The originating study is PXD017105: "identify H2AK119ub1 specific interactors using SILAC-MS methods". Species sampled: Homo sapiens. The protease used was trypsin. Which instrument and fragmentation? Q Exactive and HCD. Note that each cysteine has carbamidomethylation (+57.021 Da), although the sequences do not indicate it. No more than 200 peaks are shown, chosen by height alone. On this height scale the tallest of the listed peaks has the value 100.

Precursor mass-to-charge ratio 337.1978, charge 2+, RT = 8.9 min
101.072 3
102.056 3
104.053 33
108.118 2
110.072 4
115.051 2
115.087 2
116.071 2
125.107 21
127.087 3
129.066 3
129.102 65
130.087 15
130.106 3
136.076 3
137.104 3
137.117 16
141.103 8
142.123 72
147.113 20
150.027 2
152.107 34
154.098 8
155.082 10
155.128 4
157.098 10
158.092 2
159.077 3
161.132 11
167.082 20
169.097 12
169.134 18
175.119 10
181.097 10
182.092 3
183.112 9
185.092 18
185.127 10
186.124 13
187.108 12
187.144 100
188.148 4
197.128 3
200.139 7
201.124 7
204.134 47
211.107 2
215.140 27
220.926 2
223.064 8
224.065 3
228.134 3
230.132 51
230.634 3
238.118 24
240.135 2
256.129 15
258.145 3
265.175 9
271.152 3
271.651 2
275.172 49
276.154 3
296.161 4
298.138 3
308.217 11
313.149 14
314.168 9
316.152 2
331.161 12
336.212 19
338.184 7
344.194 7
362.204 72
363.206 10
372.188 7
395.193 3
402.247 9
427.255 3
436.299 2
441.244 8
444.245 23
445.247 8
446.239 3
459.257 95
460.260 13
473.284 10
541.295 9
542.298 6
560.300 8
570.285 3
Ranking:
1. LTPSAGK [confident]
Molecular formula: C29H52N8O10 | Precursor error: +0.6 ppm | Share of listed intensity explained: 58% | Bonds covered: 6 of 6 | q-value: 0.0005 | Species: Homo sapiens | Order not shown by the fragments: none
Assignments: [(101.072, "int AG-CO"), (129.066, "int AG"), (129.102, "y1-H2O"), (130.087, "y1-NH3"), (130.106, "y1-H2O isotope"), (147.113, "y1"), (157.098, "int PS-CO"), (159.077, "int SA"), (167.082, "int PS-H2O"), (185.092, "int PS"), (186.124, "y2-H2O"), (187.108, "y2-NH3"), (187.144, "a2"), (188.148, "a2 isotope"), (197.128, "b2-H2O"), (204.134, "y2"), (215.140, "b2"), (230.132, "y5^2+"), (230.634, "y5^2+ isotope"), (238.118, "int PSA-H2O"), (256.129, "int PSA"), (258.145, "y3-NH3"), (275.172, "y3"), (313.149, "int PSAG"), (344.194, "y4-H2O"), (362.204, "y4"), (363.206, "y4 isotope"), (441.244, "y5-H2O"), (459.257, "y5"), (460.260, "y5 isotope"), (560.300, "y6")]